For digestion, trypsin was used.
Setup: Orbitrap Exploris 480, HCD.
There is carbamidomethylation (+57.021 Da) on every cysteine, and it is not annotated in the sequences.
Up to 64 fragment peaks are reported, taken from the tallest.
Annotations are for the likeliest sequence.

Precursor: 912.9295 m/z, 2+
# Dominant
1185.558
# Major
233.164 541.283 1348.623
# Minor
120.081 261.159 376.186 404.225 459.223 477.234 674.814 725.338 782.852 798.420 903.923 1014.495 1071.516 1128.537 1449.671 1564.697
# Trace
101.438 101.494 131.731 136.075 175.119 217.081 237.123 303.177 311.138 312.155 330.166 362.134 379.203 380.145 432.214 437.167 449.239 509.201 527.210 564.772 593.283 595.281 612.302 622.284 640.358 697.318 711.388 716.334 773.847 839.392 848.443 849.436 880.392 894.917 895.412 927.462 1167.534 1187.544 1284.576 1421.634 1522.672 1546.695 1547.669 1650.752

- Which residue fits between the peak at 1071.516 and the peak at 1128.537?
  Spacing 57.021 -> glycine (G), residue mass 57.021.

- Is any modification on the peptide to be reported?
  Negative.

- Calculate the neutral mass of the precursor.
  In daltons, 1823.844, from (m/z − 1.00728) × 2.

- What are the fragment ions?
  120.08  immonium F
136.08  immonium Y
175.12  y1
217.08  internal DT
233.16  a2
261.16  b2
303.18  y2
312.16  internal IDT-H2O
330.17  internal IDT
362.13  internal DTY-H2O
376.19  b3
380.15  internal DTY
404.23  y3
437.17  internal DTYG
449.24  a4
459.22  b4-H2O
477.23  b4
541.28  y4
564.77  y11++
593.28  y12++
622.28  b5-H2O
674.81  y13++
697.32  b6
711.39  y6
716.33  y14-H2O++
725.34  y14++
773.85  y15-H2O++
782.85  y15++
798.42  y7
839.39  y16++
903.92  precursor-H2O++
927.46  y8
1014.50  y9
1071.52  y10
1128.54  y11
1185.56  y12
1284.58  b13
1348.62  y13
1421.63  b14
1449.67  y14
1522.67  b15
1546.70  y15-H2O
1547.67  y15-NH3
1564.70  y15

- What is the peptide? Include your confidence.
  FIDTYGGGSESAVHTQR (confidence 99%)

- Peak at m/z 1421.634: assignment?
  The peak at m/z 1421.634 is assigned to b14, which represents the first 14 residues (FIDTYGGGSESAVH), charge 1+.

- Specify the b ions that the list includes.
  b2, b3, b4, b6, b13, b14 and b15.